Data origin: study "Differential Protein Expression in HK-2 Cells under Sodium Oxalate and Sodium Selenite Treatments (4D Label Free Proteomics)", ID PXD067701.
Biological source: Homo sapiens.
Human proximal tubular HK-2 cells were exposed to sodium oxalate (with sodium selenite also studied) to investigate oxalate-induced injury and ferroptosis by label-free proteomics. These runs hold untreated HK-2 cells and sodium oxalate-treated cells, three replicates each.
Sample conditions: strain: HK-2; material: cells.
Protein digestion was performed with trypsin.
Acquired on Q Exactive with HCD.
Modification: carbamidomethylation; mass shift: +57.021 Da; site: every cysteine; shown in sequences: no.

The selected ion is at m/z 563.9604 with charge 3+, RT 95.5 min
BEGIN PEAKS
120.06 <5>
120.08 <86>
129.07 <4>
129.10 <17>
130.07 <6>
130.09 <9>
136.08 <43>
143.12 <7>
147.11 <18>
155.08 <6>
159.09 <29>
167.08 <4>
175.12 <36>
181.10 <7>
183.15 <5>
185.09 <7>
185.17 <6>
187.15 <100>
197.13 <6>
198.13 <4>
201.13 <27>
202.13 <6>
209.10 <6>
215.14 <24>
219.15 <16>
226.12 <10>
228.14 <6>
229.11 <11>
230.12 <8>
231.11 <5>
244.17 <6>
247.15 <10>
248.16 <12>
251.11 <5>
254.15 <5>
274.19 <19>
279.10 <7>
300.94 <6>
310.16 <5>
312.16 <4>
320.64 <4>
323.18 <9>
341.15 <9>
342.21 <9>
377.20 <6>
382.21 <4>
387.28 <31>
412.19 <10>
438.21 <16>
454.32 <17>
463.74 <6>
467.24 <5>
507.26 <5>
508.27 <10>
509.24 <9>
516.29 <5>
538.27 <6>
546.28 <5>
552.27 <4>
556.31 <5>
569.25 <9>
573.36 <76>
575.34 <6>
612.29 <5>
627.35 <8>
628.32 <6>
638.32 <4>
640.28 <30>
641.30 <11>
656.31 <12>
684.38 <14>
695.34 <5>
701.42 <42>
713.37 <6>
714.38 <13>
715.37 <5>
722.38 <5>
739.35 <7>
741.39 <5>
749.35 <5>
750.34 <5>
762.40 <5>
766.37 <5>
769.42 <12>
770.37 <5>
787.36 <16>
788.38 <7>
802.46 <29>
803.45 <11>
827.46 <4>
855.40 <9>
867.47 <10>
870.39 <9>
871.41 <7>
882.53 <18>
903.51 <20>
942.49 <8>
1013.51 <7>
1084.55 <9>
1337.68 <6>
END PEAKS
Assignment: MPPQDAFTTQWLVR [99%]
Monoisotopic mass: 1688.8345 Da
Mass error: +14.7 ppm
Intensity explained: 41%
Neutral mass: 1688.859 Da
Residues whose order the peaks leave open: M1-D5
Peak labels: {"immonium F": 120.08, "immonium W": 159.09, "y1": 175.12, "y2": 274.19, "PPQ internal": 323.18, "PQD internal": 341.15, "y3": 387.28, "PPQD internal": 438.21, "PPQDA internal": 509.24, "b5": 569.25, "y4": 573.36, "a6": 612.29, "b6": 640.28, "PPQDAF internal": 656.31, "y5-NH3": 684.38, "y5": 701.42, "y12-H2O^2+": 722.38, "b7": 787.36, "y6": 802.46, "b8-H2O": 870.39, "y7": 903.51}